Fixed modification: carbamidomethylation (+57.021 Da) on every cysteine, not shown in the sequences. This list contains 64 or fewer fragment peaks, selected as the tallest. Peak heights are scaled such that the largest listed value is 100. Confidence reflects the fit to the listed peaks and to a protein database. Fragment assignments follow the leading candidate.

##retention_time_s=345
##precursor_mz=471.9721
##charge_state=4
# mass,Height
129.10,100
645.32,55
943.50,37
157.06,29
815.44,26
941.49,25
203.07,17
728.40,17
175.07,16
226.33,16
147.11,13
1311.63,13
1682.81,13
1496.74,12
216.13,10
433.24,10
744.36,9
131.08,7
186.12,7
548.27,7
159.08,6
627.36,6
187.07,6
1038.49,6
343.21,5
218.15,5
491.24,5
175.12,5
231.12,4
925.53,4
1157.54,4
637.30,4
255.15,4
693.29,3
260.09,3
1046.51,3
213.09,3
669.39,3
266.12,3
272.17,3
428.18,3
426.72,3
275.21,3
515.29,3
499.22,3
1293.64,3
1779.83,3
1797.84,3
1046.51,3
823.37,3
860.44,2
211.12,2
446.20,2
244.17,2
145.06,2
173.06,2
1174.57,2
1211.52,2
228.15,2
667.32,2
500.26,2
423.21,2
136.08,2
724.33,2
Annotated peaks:
147.11	y1
218.15	y2
433.24	y4
548.27	y5
645.32	y6
860.44	y8
1046.51	y10
1174.57	y11
1311.63	y12
1496.74	y14
1682.81	y16
1797.84	y17
203.07	b2
260.09	b3
129.10	y1-H2O
266.12	y5-NH3++
1157.54	y11-NH3
1779.83	y17-H2O
693.29	b7-H2O
175.07	a2
428.18	internal PDSQ
499.22	internal PDSQA
Rank 1: SDGEGKHQGESKPDSQAK [99%]
PTMs: none | Intensity explained: 50% | Bonds covered: 13 of 17 | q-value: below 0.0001 | Protein match: Transcription elongation factor A like 3 (Tceal6, M0RBL8) | Location: 70-87 | Species: Rattus norvegicus | Order not fixed by the main ion series: G5-K6, G9-E10, S11-K12, S15-Q16

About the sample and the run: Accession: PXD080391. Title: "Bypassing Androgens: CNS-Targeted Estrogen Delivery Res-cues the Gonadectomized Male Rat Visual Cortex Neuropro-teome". Derived from Rattus norvegicus. The sample: strain: Brown Norway; material: visual cortex. Proteolysis was carried out with trypsin. MS used: Orbitrap Exploris 480.